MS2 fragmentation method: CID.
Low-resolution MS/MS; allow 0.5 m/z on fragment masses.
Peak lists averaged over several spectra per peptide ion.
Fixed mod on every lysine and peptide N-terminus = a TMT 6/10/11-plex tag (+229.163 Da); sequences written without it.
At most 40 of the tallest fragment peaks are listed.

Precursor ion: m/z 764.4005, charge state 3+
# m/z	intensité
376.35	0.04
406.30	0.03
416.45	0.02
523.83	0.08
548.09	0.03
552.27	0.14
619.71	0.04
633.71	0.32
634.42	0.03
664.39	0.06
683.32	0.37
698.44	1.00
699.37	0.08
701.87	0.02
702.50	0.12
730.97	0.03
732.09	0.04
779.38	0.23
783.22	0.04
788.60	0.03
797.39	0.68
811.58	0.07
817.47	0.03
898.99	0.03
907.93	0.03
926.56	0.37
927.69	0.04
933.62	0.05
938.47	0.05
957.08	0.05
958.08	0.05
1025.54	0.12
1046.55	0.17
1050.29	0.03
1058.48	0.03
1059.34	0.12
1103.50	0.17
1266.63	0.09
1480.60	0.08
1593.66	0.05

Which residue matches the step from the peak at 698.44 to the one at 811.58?
The residue mass of leucine or isoleucine (L/I) is 113.08, which matches the gap of 113.14.

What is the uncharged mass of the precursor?
That works out to 2290.180 Da: (m/z − 1.00728) × 3.

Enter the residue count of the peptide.
19 residues in total.

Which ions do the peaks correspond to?
416.45 is y3 | 698.44 is y6 | 811.58 is y7 | 406.30 is y7(2+) | 926.56 is y8 | 1025.54 is y9 | 664.39 is b4 | 779.38 is b5 | 933.62 is b7 | 1046.55 is b8 | 523.83 is b8(2+) | 1103.50 is b9 | 552.27 is b9(2+) | 1266.63 is b10 | 633.71 is b10(2+) | 683.32 is b11(2+) | 1480.60 is b12 | 797.39 is b13(2+) | 938.47 is b16(2+) | 1059.34 is b18(2+) | 958.08 is y18-H2O(2+) | 732.09 is b12-H2O(2+) | 788.60 is b13-H2O(2+) | 1050.29 is b18-H2O(2+) | 699.37 is y6 13C | 927.69 is y8 13C

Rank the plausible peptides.
ESFADPGLGYVDIPNAQIR
Chance of being right: 99%

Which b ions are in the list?
b4, b5, b7, b8, b9, b10, b11, b12, b13, b16 and b18.

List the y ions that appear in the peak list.
y3, y6, y7, y8 and y9.

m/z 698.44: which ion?
The annotation at m/z 698.44 is y6, which stands for the last 6 residues (PNAQIR), charge 1+.